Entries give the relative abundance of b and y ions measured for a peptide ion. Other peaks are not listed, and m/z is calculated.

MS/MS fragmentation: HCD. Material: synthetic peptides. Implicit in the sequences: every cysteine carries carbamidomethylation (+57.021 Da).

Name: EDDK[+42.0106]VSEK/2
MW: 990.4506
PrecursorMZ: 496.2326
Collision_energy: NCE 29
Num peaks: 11
147.113 390 y1
245.077 30 b2
276.155 120 y2
316.684 40 y5 2+
363.187 999 y3
374.198 60 y6 2+
431.711 10 y7 2+
462.256 629 y4
632.361 150 y5
747.388 250 y6
862.415 90 y7

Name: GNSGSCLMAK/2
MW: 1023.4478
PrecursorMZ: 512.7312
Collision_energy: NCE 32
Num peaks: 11
147.113 430 y1
172.072 749 b2
218.150 659 y2
259.104 130 b3
349.190 470 y3
355.172 60 y6 2+
462.274 220 y4
622.305 400 y5
709.337 699 y6
766.359 869 y7
853.391 999 y8

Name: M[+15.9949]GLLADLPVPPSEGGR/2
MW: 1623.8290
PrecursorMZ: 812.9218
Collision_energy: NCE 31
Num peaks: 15
175.119 200 y1
205.064 120 b2
289.162 70 y3
318.148 450 b3
431.232 100 b4
502.269 30 b5
602.289 90 y6
617.296 130 b6
699.342 689 y7
730.380 90 b7
895.463 999 y9
1008.547 210 y10
1123.574 220 y11
1194.611 180 y12
1307.695 150 y13

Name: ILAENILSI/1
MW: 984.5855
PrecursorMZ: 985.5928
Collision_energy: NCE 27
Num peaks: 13
219.134 20 y2
227.175 120 b2
298.213 80 b3
332.218 30 y3
427.255 120 b4
445.302 10 y4
541.298 889 b5
559.345 20 y5
654.382 999 b6
759.425 20 y7
767.466 260 b7
854.498 90 b8
872.509 10 y8

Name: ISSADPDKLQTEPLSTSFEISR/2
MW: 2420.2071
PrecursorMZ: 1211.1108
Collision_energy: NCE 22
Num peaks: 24
175.119 20 y1
262.151 20 y2
375.235 30 y3
474.219 40 b5
686.299 70 b7
738.378 30 y6
814.394 50 b8
839.426 20 y7
868.465 80 y15 2+
926.458 20 y8
927.478 90 b9
974.505 999 y17 2+
1032.018 40 y18 2+
1055.537 60 b10
1111.053 50 y20 2+
1136.595 220 y10
1156.584 20 b11
1265.637 50 y11
1285.627 140 b12
1366.685 60 y12
1494.743 50 y13
1495.764 50 b14
1607.828 50 y14
1735.922 30 y15

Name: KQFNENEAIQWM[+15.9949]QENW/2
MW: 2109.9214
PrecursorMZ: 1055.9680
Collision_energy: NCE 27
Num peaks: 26
205.097 100 y1
257.161 30 b2
319.140 280 y2
404.229 90 b3
448.183 60 y3
518.272 30 b4
576.241 170 y4
601.794 20 b10 2+
647.315 130 b5
694.833 50 b11 2+
723.277 240 y5
761.358 90 b6
768.351 100 b12 2+
832.380 80 b13 2+
890.400 220 b7
896.902 150 b14 2+
909.356 230 y6
953.923 80 b15 2+
961.437 340 b8
1037.415 210 y7
1074.521 999 b9
1150.499 50 y8
1202.580 480 b10
1221.536 20 y9
1388.659 170 b11
1535.695 60 b12

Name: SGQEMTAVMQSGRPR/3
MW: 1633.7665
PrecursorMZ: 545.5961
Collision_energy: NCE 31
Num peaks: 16
145.061 110 b2
175.119 70 y1
272.172 50 y2
273.119 100 b3
402.162 60 b4
416.216 130 y7 2+
465.751 180 y8 2+
501.269 360 y9 2+
551.793 699 y10 2+
572.326 10 y5
617.313 769 y11 2+
681.834 999 y12 2+
700.385 20 y6
745.864 170 y13 2+
774.375 130 y14 2+
831.425 20 y7

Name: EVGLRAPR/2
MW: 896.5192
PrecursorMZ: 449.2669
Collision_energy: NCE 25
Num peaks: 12
175.119 65 y1
229.118 82 b2
272.172 65 y2
286.140 33 b3
306.701 16 y5 2+
335.211 49 y6 2+
343.209 115 y3
384.746 999 y7 2+
555.325 49 b5
626.362 16 b6
669.415 33 y6
723.415 65 b7

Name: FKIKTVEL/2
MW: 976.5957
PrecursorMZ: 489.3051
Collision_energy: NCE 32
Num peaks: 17
132.102 649 y1
261.145 170 y2
276.171 460 b2
309.702 20 b5 2+
359.237 40 b6 2+
360.213 20 y3
389.255 250 b3
415.771 300 y7 2+
423.758 140 b7 2+
461.261 70 y4
517.350 70 b4
589.356 460 y5
618.397 80 b5
702.440 999 y6
717.466 200 b6
830.535 190 y7
846.508 310 b7